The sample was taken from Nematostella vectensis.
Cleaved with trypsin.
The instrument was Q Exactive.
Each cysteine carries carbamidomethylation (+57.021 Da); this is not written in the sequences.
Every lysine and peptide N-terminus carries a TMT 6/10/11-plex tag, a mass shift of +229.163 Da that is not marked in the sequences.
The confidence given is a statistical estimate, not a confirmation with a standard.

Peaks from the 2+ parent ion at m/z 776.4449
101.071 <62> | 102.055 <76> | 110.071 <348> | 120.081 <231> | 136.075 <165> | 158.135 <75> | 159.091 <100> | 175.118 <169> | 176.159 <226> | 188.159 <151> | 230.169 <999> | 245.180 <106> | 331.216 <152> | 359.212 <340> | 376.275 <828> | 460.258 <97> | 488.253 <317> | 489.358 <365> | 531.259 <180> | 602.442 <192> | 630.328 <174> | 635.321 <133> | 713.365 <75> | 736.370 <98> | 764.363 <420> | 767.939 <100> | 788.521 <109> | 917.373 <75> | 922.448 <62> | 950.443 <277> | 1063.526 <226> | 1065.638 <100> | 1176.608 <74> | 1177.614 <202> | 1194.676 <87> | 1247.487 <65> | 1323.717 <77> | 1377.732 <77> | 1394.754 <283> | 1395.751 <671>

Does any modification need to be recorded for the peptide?
No modification to report.

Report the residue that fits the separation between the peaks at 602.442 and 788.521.
The two peaks differ by 186.079; this matches tryptophan (W), residue mass 186.079.

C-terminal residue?
That is lysine (K).

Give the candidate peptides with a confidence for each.
- EEFEWLIK (99%)

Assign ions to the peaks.
imm. E (102.055), imm. F (120.081), imm. W (159.091), intact tag (230.169), a1 (331.216), b1 (359.212), y1 (376.275), a2 (460.258), b2 (488.253), y2 (489.358), y3 (602.442), b3 (635.321), a4 (736.370), b4 (764.363), y4 (788.521), a5 (922.448), b5 (950.443), b6 (1063.526), b7 (1176.608)

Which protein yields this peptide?
Prolyl endopeptidase (NEMVEDRAFT_v1g248537, A7T1N8), residues 578 to 585.

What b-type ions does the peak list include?
b1, b2, b3, b4, b5, b6 and b7.

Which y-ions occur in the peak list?
y1, y2, y3 and y4.

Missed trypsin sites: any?
Count: 0.